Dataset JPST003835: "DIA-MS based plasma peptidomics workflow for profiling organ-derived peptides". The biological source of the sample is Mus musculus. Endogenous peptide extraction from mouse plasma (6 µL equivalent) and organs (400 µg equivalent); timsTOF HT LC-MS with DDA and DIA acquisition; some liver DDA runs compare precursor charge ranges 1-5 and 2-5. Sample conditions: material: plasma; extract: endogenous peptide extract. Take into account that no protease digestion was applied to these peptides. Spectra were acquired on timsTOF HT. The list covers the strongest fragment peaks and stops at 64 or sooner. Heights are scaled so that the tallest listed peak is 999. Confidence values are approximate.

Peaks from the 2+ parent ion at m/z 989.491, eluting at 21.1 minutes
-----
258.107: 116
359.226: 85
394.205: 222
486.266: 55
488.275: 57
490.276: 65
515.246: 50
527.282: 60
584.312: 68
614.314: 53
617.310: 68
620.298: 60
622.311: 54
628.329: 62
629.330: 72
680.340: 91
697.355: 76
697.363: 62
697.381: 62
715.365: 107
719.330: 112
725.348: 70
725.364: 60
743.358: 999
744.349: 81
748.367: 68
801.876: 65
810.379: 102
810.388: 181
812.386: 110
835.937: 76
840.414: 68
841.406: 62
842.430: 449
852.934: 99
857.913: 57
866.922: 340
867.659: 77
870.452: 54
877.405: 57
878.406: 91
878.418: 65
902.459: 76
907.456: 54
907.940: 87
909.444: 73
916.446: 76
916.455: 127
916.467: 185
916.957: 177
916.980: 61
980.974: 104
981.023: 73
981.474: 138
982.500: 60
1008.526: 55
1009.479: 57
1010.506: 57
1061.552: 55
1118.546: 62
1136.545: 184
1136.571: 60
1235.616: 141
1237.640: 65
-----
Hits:
  EQKEIDPPAQPQEEIVQ 99%
Modifications: none
Chemical formula: C85H136N22O32
Calculated monoisotopic mass: 1976.9691 Da
Share of listed intensity explained: 56%
Bond coverage: 11 of 16
Observed mass: 1976.967 Da
Stretches of unproven order: E1-Q2, K3-E4, P8-Q10, P11-Q12
Annotated peaks:
258.107: b2+
359.226: y3+
394.205: PPAQ internal
488.275: y4+
515.246: b4+
617.310: y5+
628.329: b5+
715.365: a6+
725.348: b6-H2O+
743.358: b6+
801.876: b14-NH3++
810.379: b14++
840.414: b7+
842.430: y7+
857.913: b15-H2O++
866.922: b15++
907.456: b16-H2O++
907.940: b16-NH3++
916.455: b16++
916.957: b16++ 13C
980.974: parent-NH3++
981.474: parent-NH3++ 13C
1118.546: b10-H2O+
1136.571: b10+
1235.616: y11+